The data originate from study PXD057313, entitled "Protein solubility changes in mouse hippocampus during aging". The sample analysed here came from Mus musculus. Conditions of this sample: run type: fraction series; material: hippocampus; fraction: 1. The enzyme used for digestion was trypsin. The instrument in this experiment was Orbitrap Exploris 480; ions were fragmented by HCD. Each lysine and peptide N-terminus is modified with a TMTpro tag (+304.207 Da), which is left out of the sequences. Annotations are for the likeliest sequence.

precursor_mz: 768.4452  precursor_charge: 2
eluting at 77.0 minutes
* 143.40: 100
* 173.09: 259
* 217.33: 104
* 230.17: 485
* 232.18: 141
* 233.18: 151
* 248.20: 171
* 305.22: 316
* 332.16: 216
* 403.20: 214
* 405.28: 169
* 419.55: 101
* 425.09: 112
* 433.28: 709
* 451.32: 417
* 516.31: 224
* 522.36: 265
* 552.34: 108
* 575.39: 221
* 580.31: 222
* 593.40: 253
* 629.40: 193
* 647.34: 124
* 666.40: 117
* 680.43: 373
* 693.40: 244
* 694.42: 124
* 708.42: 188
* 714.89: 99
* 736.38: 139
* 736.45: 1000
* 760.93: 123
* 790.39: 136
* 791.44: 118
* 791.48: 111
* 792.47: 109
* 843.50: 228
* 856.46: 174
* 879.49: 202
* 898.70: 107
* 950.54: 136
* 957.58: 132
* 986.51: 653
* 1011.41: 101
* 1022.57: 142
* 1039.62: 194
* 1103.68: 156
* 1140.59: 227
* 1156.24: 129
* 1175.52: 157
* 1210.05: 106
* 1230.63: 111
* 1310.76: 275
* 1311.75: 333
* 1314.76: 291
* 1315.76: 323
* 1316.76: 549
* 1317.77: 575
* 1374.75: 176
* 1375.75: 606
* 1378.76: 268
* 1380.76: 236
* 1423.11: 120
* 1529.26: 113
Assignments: whole tag = 305.22, a1 = 405.28, b1 = 433.28, y1 = 451.32, b2-CH4SO = 516.31, y2 = 522.36, y3-H2O = 575.39, b2 = 580.31, y3 = 593.40, b3-CH4SO = 629.40, y4 = 680.43, b3 = 693.40, prec-CH4SO++ = 736.45, b4-CH4SO = 792.47, y5 = 843.50, b4 = 856.46, b5-CH4SO = 879.49, b6-CH4SO = 950.54, y7-CH4SO = 1039.62
Peptide call: QM(ox)IYSAAK, almost certain, 99%
Mods: oxidation on M2
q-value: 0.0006